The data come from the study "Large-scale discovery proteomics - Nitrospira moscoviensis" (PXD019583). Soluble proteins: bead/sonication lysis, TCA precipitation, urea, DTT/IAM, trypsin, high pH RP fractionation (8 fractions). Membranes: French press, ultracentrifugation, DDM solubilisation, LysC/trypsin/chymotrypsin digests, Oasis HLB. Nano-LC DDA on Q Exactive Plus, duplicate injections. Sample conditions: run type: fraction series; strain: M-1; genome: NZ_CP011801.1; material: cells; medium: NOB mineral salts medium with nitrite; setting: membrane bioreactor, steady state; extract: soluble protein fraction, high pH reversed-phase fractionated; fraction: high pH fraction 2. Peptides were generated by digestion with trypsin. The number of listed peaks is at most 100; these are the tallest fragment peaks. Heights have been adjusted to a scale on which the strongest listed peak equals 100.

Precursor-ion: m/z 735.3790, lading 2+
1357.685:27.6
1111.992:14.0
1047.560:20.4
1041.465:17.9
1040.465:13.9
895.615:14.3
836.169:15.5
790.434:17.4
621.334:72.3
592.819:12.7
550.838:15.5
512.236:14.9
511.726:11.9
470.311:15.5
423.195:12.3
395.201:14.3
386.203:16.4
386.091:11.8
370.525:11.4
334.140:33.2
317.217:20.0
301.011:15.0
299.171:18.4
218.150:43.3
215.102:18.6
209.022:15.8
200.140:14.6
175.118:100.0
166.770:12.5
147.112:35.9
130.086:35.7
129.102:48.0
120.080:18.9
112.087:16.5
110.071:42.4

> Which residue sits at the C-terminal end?
K, lysine.

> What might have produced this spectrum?
VDAHGTVGSTDIVAK
Reliability: 0.99
Other candidates: nothing close

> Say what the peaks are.
  110.071 H immonium
  129.102 y1-H2O+
  130.086 y1-NH3+
  147.112 y1+
  200.140 y2-H2O+
  215.102 b2+
  218.150 y2+
  317.217 y3+
  395.201 a4+
  423.195 b4+
  511.726 b11-H2O++
  592.819 y12++
  790.434 y8+
  1040.465 b11+
  1041.465 b11+ 13C
  1047.560 y11+

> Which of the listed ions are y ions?
y1, y2, y3, y8, y11 and y12.

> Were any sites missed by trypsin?
No missed cleavages.

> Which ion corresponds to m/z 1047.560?
The peak at m/z 1047.560 is y11+: the last 11 residues (GTVGSTDIVAK), charge 1+.

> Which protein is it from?
Lipoprotein (NITMOv2_1176, A0A0K2GAH5), residues 128 to 142.